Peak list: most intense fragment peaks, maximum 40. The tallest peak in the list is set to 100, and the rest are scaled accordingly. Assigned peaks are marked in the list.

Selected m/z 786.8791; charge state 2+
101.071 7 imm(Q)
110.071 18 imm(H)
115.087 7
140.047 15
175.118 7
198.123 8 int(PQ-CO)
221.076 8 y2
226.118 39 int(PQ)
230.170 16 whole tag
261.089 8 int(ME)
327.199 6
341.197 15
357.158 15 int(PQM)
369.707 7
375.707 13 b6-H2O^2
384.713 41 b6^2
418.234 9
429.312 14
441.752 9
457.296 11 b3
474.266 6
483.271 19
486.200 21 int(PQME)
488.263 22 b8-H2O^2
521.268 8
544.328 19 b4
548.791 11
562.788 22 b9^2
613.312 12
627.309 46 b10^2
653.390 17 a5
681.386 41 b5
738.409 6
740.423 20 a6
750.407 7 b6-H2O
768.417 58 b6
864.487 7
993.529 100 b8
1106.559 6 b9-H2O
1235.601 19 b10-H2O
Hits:
  [TMT6plex]-GGLSHSPQMEVSD - 99%
Modifications: a TMT 6/10/11-plex tag on the N-terminus; Chemical formula: C62[13C]4H106N17[15N]O24S; Calculated mass: 1571.7453 Da; Backbone bonds with an ion: 8 of 12; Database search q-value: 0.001; Source protein: SCP domain-containing protein (NEMVEDRAFT_v1g243143, A7S659); Location: 72-84; Protein's organism: Nematostella vectensis; Peptide ends: one end was not made by the enzyme; Order taken from the database: G1-L3, P7-Q8, S12-D13

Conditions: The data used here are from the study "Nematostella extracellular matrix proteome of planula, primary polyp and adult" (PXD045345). The biological material was derived from Nematostella vectensis. Sample details: material: decellularized mesoglea (extracellular matrix). Digestion of the proteins employed trypsin. Instrument: Q Exactive.